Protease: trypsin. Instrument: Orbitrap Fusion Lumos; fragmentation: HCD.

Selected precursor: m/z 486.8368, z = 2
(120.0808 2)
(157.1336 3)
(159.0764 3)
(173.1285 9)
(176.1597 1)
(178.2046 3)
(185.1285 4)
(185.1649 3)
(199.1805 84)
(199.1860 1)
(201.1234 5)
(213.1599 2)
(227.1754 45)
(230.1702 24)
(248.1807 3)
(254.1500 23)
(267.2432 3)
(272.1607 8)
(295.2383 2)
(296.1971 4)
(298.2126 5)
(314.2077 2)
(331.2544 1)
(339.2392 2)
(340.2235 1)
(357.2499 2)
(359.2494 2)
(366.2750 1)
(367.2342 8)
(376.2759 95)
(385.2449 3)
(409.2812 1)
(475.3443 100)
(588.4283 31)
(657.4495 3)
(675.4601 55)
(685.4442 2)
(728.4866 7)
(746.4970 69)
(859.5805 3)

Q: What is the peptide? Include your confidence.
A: LLASLVK[TMT6plex] (confident, 99%)

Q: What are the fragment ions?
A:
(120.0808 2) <n/a>
(157.1336 3) <int LA-CO>
(159.0764 3) <int AS>
(173.1285 9) <int SL-CO>
(176.1597 1) <n/a>
(178.2046 3) <n/a>
(185.1285 4) <int LA>
(185.1649 3) <int LV-CO>
(199.1805 84) <a(2)>
(199.1860 1) <n/a>
(201.1234 5) <int SL>
(213.1599 2) <int LV>
(227.1754 45) <b(2)>
(230.1702 24) <whole tag>
(248.1807 3) <n/a>
(254.1500 23) <int LAS-H2O>
(267.2432 3) <n/a>
(272.1607 8) <int LAS>
(295.2383 2) <n/a>
(296.1971 4) <n/a>
(298.2126 5) <b(3)>
(314.2077 2) <n/a>
(331.2544 1) <n/a>
(339.2392 2) <n/a>
(340.2235 1) <n/a>
(357.2499 2) <a(4)>
(359.2494 2) <y(1)-NH3>
(366.2750 1) <n/a>
(367.2342 8) <b(4)-H2O>
(376.2759 95) <y(1)>
(385.2449 3) <b(4)>
(409.2812 1) <n/a>
(475.3443 100) <y(2)>
(588.4283 31) <y(3)>
(657.4495 3) <y(4)-H2O>
(675.4601 55) <y(4)>
(685.4442 2) <n/a>
(728.4866 7) <y(5)-H2O>
(746.4970 69) <y(5)>
(859.5805 3) <y(6)>

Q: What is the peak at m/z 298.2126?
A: The annotation at m/z 298.2126 is b(3), which stands for the first 3 residues (LLA), charge 1+.

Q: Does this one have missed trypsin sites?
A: Zero missed sites.

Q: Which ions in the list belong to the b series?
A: b2, b3 and b4.

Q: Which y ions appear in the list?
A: y1, y2, y3, y4, y5 and y6.